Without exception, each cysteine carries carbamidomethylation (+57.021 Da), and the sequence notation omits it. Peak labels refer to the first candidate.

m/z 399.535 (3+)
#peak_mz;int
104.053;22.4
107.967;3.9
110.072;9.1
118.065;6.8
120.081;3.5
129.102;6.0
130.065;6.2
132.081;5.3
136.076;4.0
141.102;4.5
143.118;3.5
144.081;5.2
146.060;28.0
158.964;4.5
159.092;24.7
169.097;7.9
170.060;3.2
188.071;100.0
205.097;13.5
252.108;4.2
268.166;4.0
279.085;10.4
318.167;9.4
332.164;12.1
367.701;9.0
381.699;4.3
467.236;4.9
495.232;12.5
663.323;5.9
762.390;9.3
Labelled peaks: [(205.097, "y_1"), (495.232, "b_4"), (663.323, "b_6"), (332.164, "b_6^2+"), (762.390, "b_7"), (381.699, "b_7^2+"), (467.236, "a_4"), (268.166, "int. PAV"), (104.053, "imm M"), (110.072, "imm H"), (159.092, "imm W")]
Shortlist:
  DKNHPAVVMW, good, 85%
Chemical formula: C54H81N15O14S
Backbone bonds with an ion: 4 of 9
Protein: Beta-glucuronidase (Gusb, P06760)
Protein's organism: Rattus norvegicus
Termini: one end was not made by the enzyme

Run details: Species of origin: Rattus norvegicus. Experimental condition: method: nanoLC-MS/MS, data-dependent acquisition, label-free. The protease here was trypsin.